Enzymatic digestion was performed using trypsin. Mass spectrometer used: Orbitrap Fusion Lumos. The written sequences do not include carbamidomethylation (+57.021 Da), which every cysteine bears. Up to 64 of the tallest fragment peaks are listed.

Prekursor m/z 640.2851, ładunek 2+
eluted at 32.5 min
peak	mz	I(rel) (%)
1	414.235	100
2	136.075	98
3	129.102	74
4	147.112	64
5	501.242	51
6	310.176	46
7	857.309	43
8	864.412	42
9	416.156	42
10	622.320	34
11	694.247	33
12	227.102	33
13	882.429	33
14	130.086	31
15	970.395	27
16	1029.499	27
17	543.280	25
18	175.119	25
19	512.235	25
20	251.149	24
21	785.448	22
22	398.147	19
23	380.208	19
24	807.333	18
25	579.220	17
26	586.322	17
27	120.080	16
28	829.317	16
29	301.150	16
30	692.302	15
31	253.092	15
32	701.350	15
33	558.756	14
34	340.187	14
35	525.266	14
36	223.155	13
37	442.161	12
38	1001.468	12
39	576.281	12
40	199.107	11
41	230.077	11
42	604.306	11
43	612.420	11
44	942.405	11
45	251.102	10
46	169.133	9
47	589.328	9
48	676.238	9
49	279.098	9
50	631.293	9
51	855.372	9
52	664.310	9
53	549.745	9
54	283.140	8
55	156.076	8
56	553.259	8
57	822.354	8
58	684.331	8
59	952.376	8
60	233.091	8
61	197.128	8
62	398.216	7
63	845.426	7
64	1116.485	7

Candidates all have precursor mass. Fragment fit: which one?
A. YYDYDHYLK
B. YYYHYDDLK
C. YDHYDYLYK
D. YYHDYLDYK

Answer: C
Tally of matched b and y ions: 5 for A, 3 for B, 14 for C and 8 for D.

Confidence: confident, 99%
Fragment annotation: 147.112 (y_1+ +K) | 310.176 (y_2+ +Y) | 586.322 (y_4+ +YL) | 701.350 (y_5+ +D) | 864.412 (y_6+ +Y) | 1001.468 (y_7+ +H) | 501.242 (y_7++) | 558.756 (y_8++ +D) | 279.098 (b_2+ +YD) | 416.156 (b_3+ +H) | 579.220 (b_4+ +Y) | 694.247 (b_5+ +D) | 857.309 (b_6+ +Y) | 970.395 (b_7+ +L) | 129.102 (y_1-H2O+) | 130.086 (y_1-NH3+) | 684.331 (y_5-NH3+) | 549.745 (y_8-H2O++) | 398.147 (b_3-H2O+) | 676.238 (b_5-H2O+) | 952.376 (b_7-H2O+) | 251.102 (a_2+) | 829.317 (a_6+) | 942.405 (a_7+) | 253.092 (internal-DH) | 442.161 (internal-YDY) | 136.075 (imm Y)